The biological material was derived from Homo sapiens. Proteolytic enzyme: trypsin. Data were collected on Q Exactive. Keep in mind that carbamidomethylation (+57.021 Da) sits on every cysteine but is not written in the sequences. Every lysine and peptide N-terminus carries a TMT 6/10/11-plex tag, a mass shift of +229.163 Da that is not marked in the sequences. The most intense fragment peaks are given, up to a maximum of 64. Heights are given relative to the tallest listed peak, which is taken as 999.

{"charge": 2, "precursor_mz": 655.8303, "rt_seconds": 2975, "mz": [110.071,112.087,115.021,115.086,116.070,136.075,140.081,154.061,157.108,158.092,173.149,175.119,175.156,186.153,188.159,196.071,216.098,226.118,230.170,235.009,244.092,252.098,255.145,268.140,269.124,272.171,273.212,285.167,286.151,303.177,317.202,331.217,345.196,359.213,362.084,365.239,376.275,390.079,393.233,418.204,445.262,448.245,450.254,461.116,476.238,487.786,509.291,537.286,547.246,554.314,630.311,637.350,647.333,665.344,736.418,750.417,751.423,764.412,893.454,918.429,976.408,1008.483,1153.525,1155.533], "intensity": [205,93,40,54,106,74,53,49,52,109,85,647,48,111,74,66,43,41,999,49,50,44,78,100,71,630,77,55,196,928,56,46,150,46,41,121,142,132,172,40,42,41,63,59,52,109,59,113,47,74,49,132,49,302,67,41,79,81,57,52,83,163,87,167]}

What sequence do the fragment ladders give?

Precursor m/z 655.8303 at 2+ works out to 1309.646 Da neutral mass.

y ladder from the C-terminus, baseline water + proton = 19.018:
y1 175.119: +156.101 = R
y2 303.177: +128.058 = Q
y3 418.204: +115.027 = D
y4 547.246: +129.042 = E
y 918.429: +371.183 = a gap (residues unknown)
The gap from the last y ion to the whole peptide (MH+) is 392.22, which corresponds to Y with the terminal +229.16

b-ion ladder, read starting at the N-terminus, from a single proton (1.007):
b1 393.233: +392.226 = Y with the terminal +229.16
b2 450.254: +57.021 = G
b3 537.286: +87.032 = S
b4 665.344: +128.058 = Q
b5 764.412: +99.068 = V
b6 893.454: +129.042 = E
b7 1008.483: +115.029 = D
Step from the last b ion to MH+ less water: 284.16 = a gap that could be Q + R

The matched sequence, YGSQVEDQR, has a theoretical mass of 1309.647 Da.

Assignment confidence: 99%
Peak labels: 112.087: Imm-R-NH3, 136.075: Imm-Y, 157.108: y1-H2O, 158.092: y1-NH3, 175.119: y1, 230.170: intact tag, 285.167: y2-H2O, 286.151: y2-NH3, 303.177: y2, 365.239: a1, 393.233: b1, 418.204: y3, 450.254: b2, 509.291: a3, 537.286: b3, 547.246: y4, 637.350: a4, 647.333: b4-H2O, 665.344: b4, 736.418: a5, 764.412: b5, 893.454: b6, 918.429: y8, 1008.483: b7